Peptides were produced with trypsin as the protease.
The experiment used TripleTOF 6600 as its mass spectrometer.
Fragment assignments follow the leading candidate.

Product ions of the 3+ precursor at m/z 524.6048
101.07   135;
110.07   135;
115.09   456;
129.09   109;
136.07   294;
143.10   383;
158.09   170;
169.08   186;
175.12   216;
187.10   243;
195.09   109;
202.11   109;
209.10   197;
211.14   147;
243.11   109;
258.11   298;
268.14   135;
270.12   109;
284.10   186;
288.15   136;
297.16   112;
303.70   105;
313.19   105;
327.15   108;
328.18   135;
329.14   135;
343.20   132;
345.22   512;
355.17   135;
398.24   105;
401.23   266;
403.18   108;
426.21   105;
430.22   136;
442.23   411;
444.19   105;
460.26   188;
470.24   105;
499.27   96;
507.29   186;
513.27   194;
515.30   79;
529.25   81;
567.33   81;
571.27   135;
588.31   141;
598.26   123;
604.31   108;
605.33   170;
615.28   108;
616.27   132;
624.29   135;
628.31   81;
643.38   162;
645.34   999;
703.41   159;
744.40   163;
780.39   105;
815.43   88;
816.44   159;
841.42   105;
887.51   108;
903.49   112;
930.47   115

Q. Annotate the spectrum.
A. 175.12 is y1; 345.22 is y3; 460.26 is y4; 588.31 is y5; 645.34 is y6; 744.40 is y7; 815.43 is y8; 930.47 is y9; 329.14 is b4; 442.23 is b5; 158.09 is y1-17; 628.31 is y6-17; 115.09 is a2

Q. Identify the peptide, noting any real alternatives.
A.
1. AAADLVTDAVGQDGLR (99%)